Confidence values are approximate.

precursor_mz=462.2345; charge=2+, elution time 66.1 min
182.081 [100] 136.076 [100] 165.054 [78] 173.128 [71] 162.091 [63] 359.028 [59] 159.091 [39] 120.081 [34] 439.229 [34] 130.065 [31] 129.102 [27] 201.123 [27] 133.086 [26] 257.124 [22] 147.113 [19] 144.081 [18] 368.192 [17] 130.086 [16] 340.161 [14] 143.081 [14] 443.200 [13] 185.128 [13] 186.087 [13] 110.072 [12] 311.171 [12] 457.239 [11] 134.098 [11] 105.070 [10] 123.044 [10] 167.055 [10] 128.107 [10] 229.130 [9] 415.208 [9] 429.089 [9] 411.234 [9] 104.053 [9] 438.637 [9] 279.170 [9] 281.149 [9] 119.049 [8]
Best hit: TVAGGAWVY
Chance of being right: 98%
Modifications: none; Calculated mass: 922.4549 Da; Bond coverage: 4 of 8; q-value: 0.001; Residues whose order the peaks leave open: T1-V2, A3-A6
Fragment ions: 136.076 -> Imm-Y, 159.091 -> Imm-W, 173.128 -> a2, 182.081 -> y1, 186.087 -> internal AGG, 201.123 -> b2, 257.124 -> internal AGGA, 281.149 -> y2, 311.171 -> b4-18, 368.192 -> b5-18, 439.229 -> b6-18, 457.239 -> b6

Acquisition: The origin of the sample is Drosophila melanogaster. Protein cleavage by trypsin. Fragmentation: HCD; instrument: Q Exactive.